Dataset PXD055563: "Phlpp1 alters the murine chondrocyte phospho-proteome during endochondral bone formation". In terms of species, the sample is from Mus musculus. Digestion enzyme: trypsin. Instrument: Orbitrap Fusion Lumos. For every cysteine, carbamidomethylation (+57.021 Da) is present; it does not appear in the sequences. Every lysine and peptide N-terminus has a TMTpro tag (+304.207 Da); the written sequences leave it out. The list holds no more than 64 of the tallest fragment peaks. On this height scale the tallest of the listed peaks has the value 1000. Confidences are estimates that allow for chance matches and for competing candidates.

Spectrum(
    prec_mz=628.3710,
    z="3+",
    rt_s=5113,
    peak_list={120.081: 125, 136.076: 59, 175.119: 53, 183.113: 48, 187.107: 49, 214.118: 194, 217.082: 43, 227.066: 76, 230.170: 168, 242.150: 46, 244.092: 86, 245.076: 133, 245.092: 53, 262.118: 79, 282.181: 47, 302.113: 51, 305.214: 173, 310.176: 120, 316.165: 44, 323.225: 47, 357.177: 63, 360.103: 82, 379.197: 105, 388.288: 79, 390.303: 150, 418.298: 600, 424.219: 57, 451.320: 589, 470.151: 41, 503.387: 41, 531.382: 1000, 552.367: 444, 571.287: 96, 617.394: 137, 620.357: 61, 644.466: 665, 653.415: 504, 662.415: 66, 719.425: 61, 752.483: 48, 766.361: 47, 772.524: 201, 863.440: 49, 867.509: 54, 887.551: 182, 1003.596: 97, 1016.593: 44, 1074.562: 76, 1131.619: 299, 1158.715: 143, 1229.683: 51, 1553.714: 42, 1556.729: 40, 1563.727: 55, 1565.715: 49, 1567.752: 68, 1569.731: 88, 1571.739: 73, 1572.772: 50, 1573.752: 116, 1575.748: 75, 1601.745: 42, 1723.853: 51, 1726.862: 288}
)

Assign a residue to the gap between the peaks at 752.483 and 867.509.
The match is aspartate (D): gap 115.026, residue mass 115.027.

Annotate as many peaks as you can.
int. DE-CO (217.08) | int. DE-H2O (227.07) | int. LQ (242.15) | int. QD (244.09) | int. DE (245.08) | tag ion (305.21) | int. LQD (357.18) | int. DED (360.10) | a1+ (390.30) | b1+ (418.30) | y1+ (451.32) | a2+ (503.39) | b2+ (531.38) | y2+ (552.37) | b3+ (644.47) | y3+ (653.42) | y4+ (752.48) | b4+ (772.52) | y5+ (867.51) | b5+ (887.55) | b6+ (1016.59) | b7+ (1131.62)

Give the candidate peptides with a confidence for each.
  IILQDEDVTTK [99%]

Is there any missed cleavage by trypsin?
Missed sites: 0.

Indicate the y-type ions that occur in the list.
y1, y2, y3, y4 and y5.